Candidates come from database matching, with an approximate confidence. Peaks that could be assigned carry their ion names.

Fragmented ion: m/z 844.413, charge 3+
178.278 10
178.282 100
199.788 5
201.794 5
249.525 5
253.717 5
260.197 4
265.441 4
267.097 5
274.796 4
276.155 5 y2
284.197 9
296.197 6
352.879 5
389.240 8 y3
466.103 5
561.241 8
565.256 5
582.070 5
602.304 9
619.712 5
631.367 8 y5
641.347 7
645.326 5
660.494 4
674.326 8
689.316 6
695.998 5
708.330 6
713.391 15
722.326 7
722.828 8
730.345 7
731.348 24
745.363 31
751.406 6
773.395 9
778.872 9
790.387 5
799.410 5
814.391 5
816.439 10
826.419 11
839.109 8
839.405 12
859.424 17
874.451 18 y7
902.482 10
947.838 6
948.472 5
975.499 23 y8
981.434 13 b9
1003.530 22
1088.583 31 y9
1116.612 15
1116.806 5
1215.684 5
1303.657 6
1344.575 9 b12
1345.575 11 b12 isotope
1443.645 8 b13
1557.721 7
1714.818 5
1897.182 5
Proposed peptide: DSFGM(ox)VTNLFTDVITNEELLEK, probable, 90%
PTMs: oxidation on M5 | Share of listed intensity explained: 20% | Cleavages seen: 8 of 21 | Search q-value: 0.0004 | Protein: Catabolic NAD-specific glutamate dehydrogenase RocG (rocG, P39633) | Observed mass: 2530.217 Da

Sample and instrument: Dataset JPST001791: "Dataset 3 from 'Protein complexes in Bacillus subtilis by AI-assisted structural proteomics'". The sample derives from Bacillus subtilis subsp. subtilis str. 168. The digestion used trypsin. Run on Orbitrap Fusion Lumos.